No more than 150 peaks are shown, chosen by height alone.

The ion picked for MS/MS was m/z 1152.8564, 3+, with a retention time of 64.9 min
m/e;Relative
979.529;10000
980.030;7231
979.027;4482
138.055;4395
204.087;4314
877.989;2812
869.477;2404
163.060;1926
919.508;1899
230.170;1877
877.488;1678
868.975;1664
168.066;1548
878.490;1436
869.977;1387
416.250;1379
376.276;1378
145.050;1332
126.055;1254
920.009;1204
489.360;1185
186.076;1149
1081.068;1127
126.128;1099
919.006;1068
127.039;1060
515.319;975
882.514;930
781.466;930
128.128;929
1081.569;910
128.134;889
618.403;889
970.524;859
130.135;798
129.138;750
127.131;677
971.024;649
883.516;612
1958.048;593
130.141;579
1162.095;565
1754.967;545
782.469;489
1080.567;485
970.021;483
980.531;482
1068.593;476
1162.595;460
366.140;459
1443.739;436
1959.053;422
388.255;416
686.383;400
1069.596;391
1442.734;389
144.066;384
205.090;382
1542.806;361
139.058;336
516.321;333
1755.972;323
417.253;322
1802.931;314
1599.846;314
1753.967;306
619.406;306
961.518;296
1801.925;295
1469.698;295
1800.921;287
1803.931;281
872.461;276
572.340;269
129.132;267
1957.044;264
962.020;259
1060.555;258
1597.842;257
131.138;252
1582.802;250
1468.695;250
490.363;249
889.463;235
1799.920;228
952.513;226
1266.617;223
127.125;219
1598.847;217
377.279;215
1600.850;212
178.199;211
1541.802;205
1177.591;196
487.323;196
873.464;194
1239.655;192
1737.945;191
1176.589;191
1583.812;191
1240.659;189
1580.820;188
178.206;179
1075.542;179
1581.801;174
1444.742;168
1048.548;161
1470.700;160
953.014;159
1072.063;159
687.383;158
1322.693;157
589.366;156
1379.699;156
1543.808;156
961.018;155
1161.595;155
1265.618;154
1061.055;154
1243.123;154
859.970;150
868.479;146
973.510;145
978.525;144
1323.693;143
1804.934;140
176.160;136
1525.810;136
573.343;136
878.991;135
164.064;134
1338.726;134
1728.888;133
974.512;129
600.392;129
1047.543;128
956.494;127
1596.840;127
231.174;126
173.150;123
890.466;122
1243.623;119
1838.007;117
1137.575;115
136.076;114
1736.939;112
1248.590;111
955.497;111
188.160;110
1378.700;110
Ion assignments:
979.529  Y1^2+i
980.030  Y1^2+2i
979.027  Y1^2
138.055  HexNAc fragment oxonium
204.087  HexNAc oxonium
877.989  Y0^2+i
230.170  tag ion
877.488  Y0^2
168.066  HexNAc-2H2O oxonium
878.490  Y0^2+2i
416.250  b1
376.276  y1
489.360  y2
186.076  HexNAc-H2O oxonium
1081.068  Y2^2+i
126.128  reporter ion
515.319  b2
882.514  y5
781.466  y4
128.128  reporter ion
1081.569  Y2^2+2i
128.134  reporter ion
618.403  y3
130.135  reporter ion
129.138  reporter ion
127.131  reporter ion
883.516  y5+i
1958.048  Y1+i
130.141  reporter ion
1754.967  Y0+i
782.469  y4+i
1080.567  Y2^2
980.531  Y1^2+3i
1068.593  y6
366.140  HexHexNAc oxonium
1959.053  Y1+2i
388.255  a1
686.383  b4
1069.596  y6+i
144.066  HexNAc fragment oxonium
205.090  HexNAc oxonium+i
139.058  HexNAc fragment oxonium+i
516.321  b2+i
1755.972  Y0+2i
417.253  b1+i
1753.967  Y0
619.406  y3+i
872.461  b5
572.340  b3
129.132  reporter ion
1957.044  Y1
131.138  reporter ion
490.363  y2+i
1266.617  b8+i
127.125  reporter ion
377.279  y1+i
487.323  a2
873.464  b5+i
1239.655  y8
1240.659  y8+i
687.383  b4+i
1379.699  b9+i
1161.595  Y3^2
1265.618  b8
973.510  b6
573.343  b3+i
878.991  Y0^2+3i
1338.726  y9
974.512  b6+i
600.392  y3-18
956.494  b6-18+i
231.174  tag ion+i
136.076  imm. Y
1248.590  b8-17
955.497  b6-18
1378.700  b9
Proposed peptides: {"(+229.16)-WVGN(+1702.58)WTYELK(+229.16)": "90%"}
Elemental formula: C143[13C]8H232N18[15N]2O70; Monoisotopic mass: 3455.5418 Da; Mass error: +1.6 ppm; Bonds covered: 9 of 9; Taxon: Mus musculus; Neutral mass: 3455.547 Da; Order not shown by the fragments: none

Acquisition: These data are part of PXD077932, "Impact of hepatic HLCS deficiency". Taxon: Mus musculus. The peptides result from digestion with trypsin. Which instrument and fragmentation? Orbitrap Fusion Lumos and HCD.